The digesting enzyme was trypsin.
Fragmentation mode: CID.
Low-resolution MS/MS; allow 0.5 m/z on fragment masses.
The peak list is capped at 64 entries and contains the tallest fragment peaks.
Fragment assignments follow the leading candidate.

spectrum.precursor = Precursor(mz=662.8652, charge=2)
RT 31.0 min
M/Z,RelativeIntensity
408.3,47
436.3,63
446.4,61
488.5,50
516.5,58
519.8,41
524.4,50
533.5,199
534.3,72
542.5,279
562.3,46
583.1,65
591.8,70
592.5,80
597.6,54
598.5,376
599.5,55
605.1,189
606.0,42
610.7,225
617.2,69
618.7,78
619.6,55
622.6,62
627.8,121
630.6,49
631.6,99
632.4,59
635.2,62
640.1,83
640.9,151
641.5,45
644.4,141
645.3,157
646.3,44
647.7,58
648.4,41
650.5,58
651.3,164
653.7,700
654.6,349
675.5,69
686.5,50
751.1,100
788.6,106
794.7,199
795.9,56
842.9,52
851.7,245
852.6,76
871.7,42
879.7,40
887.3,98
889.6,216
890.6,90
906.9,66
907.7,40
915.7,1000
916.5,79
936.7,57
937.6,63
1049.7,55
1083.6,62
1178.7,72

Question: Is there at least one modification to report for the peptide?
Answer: Yes, the peptide is modified: carbamidomethylation on H4.

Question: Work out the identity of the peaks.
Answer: 446.4: y4, 675.5: y6, 788.6: y7, 889.6: y8, 1083.6: y9, 542.5: y9^2, 627.8: y11^2, 436.3: b4, 650.5: b6, 879.7: b8, 936.7: b9, 1049.7: b10, 1178.7: b11, 533.5: y9-18^2, 408.3: a4, 653.7: prec-18^2, 890.6: y8 iso1

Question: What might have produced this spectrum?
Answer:
- AAVH(cam)TITQGLEK (fairly high)